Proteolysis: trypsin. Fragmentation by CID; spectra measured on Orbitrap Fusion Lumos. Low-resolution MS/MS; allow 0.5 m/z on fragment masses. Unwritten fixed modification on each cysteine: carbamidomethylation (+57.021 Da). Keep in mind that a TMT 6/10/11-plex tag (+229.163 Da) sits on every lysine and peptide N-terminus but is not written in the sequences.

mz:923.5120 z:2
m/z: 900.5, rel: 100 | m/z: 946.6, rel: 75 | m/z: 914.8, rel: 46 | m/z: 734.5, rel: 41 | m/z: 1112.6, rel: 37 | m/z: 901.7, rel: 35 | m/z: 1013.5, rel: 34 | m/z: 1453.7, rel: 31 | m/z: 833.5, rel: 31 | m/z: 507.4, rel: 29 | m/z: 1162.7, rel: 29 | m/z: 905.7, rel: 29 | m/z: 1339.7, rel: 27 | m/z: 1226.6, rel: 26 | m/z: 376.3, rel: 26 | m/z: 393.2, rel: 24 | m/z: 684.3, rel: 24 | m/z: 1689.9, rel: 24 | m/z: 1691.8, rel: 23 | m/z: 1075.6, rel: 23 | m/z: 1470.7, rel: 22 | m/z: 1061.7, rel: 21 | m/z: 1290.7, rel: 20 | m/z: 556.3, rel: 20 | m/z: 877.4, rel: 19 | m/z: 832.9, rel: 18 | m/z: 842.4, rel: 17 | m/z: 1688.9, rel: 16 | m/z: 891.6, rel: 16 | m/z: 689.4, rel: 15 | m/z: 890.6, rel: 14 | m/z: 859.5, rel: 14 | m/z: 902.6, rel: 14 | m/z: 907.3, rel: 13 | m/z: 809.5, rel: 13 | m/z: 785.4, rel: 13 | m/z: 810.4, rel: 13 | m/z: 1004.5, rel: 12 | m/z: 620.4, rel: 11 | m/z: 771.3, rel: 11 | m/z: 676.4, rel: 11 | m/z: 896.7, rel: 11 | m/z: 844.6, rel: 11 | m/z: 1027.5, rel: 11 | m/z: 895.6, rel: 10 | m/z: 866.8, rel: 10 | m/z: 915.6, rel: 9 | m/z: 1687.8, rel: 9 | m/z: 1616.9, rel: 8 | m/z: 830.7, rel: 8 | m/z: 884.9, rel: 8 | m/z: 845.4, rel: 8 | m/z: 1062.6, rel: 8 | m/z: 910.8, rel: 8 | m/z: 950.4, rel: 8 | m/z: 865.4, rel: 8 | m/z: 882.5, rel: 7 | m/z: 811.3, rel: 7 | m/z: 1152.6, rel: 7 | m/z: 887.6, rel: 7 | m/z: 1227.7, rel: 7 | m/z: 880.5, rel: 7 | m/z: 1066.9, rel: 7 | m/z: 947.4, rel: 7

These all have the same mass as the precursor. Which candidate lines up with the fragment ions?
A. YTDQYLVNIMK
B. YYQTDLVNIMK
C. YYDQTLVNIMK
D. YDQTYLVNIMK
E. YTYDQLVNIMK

(B)
Matched b and y ions per candidate: 15 for A, 20 for B, 16 for C, 14 for D and 15 for E.

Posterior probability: 99%
Fragment assignments: 376.3 [y1], 393.2 [b1], 507.4 [y2], 556.3 [b2], 620.4 [y3], 684.3 [b3], 734.5 [y4], 785.4 [b4], 833.5 [y5], 882.5 [b5-H2O], 900.5 [b5], 914.8 [prec-H2O 2+], 946.6 [y6], 947.4 [y6 13C], 1013.5 [b6], 1061.7 [y7], 1062.6 [y7 13C], 1112.6 [b7], 1162.7 [y8], 1226.6 [b8], 1227.7 [b8 13C], 1290.7 [y9], 1339.7 [b9], 1453.7 [y10], 1470.7 [b10]